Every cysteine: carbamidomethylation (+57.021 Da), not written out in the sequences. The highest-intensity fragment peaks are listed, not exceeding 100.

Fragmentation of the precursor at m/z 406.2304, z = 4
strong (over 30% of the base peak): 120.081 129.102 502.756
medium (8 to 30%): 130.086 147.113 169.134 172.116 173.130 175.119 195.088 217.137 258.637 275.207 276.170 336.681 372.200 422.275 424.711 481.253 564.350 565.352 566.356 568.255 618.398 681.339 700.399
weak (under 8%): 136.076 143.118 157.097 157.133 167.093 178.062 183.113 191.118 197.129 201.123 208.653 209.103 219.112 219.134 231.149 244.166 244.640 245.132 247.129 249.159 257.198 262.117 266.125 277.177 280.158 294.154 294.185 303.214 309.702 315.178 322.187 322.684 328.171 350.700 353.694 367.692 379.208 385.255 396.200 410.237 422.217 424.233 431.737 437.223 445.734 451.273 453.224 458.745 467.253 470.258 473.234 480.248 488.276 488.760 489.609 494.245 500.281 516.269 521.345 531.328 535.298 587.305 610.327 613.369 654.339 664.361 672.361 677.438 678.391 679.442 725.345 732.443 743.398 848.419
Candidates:
#1 [+43.0058]-IGHALHAFNPVFKK [0.75]
#2 other [0.25]
Neutral mass: 1620.892 Da
Explained peaks:
120.081,immonium F
129.102,a1+
130.086,y1-NH3+
147.113,y1+
157.097,b1+
167.093,internal-GH-CO
169.134,internal-PV-CO
191.118,internal-AF-CO
195.088,internal-GH
197.129,internal-PV
209.103,internal-HA
219.112,internal-AF
257.198,y2-H2O+
262.117,internal-FN
266.125,internal-GHA
275.207,y2+
276.170,internal-FK
309.702,y5++
322.187,internal-HAL
336.681,b6++
372.200,b7++
379.208,internal-GHAL
422.217,b4+
422.275,y3+
445.734,b8++
494.245,b9-NH3++
502.756,b9++
521.345,y4+
535.298,b5+
618.398,y5+
672.361,b6+
732.443,y6+
743.398,b7+

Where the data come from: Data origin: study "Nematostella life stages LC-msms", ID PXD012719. Species: Nematostella vectensis. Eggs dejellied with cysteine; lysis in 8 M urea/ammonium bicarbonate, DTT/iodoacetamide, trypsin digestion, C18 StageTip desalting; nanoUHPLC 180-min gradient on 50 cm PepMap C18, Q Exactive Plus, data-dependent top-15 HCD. Enzyme used for proteolysis: trypsin. The method of fragmentation was HCD.